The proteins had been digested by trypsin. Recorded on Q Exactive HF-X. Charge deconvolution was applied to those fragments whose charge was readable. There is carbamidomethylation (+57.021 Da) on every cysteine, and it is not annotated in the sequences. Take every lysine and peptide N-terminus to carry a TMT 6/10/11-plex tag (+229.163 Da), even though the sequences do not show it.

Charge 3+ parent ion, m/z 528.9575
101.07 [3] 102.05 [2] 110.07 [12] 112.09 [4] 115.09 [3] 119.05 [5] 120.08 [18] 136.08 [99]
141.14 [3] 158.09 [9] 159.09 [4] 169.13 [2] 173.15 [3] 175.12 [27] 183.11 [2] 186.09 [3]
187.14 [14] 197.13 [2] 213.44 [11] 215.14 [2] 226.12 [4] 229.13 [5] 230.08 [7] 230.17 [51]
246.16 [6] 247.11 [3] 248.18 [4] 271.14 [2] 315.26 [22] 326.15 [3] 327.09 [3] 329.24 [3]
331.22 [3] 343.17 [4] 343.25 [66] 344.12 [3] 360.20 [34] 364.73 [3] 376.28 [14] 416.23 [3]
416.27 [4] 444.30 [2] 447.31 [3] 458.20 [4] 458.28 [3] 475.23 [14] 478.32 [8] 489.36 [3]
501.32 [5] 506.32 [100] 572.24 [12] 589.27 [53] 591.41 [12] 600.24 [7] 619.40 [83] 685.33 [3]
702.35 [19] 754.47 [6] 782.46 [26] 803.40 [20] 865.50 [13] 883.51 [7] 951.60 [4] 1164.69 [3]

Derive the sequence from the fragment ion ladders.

With a charge of 3+, the precursor at m/z 528.9575 amounts to 1583.851 Da as a neutral molecule.

y ladder from the C-terminus, baseline water + proton = 19.018:
y1 175.12: +156.10 = R
y2 246.16: +71.04 = A
y3 360.20: +114.04 = N
y4 475.23: +115.03 = D
y5 589.27: +114.04 = N
y6 702.35: +113.08 = L/I
y7 803.40: +101.05 = T
Interval from the last y ion to the full peptide (MH+): 781.46 = residues left unassigned

b ions read from the N-terminal end; the starting point is a proton (1.007):
b1 343.25: +342.24 = L/I with the terminal +229.16
b2 506.32: +163.07 = Y
b3 619.40: +113.08 = L/I
b4 782.46: +163.06 = Y
b5 883.51: +101.05 = T

Record: peptide IYLYTLNDNAR, matched; mass 1583.851 Da, calculated. Telling L from I takes more than these masses.

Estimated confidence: secure
Identified fragments: 112.09 -> imm(R-NH3), 136.08 -> imm(Y), 158.09 -> y1-NH3+, 175.12 -> y1+, 186.09 -> internal NA, 187.14 -> internal TL-CO, 197.13 -> internal TL-H2O, 215.14 -> internal TL, 229.13 -> y2-NH3+, 230.08 -> internal ND, 230.17 -> tag ion, 246.16 -> y2+, 315.26 -> a1+, 343.17 -> y3-NH3+, 343.25 -> b1+, 344.12 -> internal NDN, 360.20 -> y3+, 458.20 -> y4-NH3+, 475.23 -> y4+, 478.32 -> a2+, 506.32 -> b2+, 572.24 -> y5-NH3+, 589.27 -> y5+, 591.41 -> a3+, 619.40 -> b3+, 685.33 -> y6-NH3+, 702.35 -> y6+, 754.47 -> a4+, 782.46 -> b4+, 803.40 -> y7+, 865.50 -> b5-H2O+, 883.51 -> b5+